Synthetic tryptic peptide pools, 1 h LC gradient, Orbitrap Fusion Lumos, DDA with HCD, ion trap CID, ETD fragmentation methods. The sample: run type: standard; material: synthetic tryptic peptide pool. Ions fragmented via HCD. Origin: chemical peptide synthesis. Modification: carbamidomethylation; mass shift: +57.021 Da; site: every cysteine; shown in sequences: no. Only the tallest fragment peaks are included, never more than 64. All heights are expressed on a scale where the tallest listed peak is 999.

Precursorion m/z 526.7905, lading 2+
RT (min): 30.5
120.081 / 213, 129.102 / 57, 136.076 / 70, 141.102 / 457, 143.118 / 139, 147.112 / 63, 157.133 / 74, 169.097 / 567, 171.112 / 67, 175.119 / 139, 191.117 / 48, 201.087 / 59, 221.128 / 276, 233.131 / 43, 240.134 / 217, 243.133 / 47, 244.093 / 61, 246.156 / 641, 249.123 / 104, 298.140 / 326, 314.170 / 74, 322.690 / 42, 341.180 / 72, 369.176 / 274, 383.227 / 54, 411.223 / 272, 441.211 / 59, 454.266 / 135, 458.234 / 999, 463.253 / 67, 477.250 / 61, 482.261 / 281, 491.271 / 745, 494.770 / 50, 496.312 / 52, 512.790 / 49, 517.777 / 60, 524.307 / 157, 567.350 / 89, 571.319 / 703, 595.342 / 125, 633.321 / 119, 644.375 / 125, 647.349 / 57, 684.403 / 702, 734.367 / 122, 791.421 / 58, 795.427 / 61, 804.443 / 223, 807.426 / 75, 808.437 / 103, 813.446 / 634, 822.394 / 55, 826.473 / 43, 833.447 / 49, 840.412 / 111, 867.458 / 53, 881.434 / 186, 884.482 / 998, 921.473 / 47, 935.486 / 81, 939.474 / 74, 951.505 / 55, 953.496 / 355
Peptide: APAELLPDAR
Chance of being right: 0.99
PTMs: none | Chemical formula: C46H77N13O15 | Explained intensity: 71% | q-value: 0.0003 | Precursor neutral mass: 1051.566 Da | Order not shown by the fragments: P7-D8
Assigned peaks: 458.234 y4 | 884.482 y8 | 491.271 y9++ | 571.319 y5 | 684.403 y6 | 246.156 y2 | 813.446 y7 | 169.097 b2 | 141.102 a2 | 298.140 internal PAE | 482.261 b5 | 369.176 b4 | 411.223 internal PAEL | 240.134 b3 | 524.307 internal PAELL | 175.119 y1 | 454.266 a5 | 595.342 b6 | 567.350 a6 | 807.426 b8 | 314.170 internal AEL | 341.180 a4 | 441.211 y4-NH3 | 201.087 internal AE | 867.458 y8-NH3 | 243.133 internal EL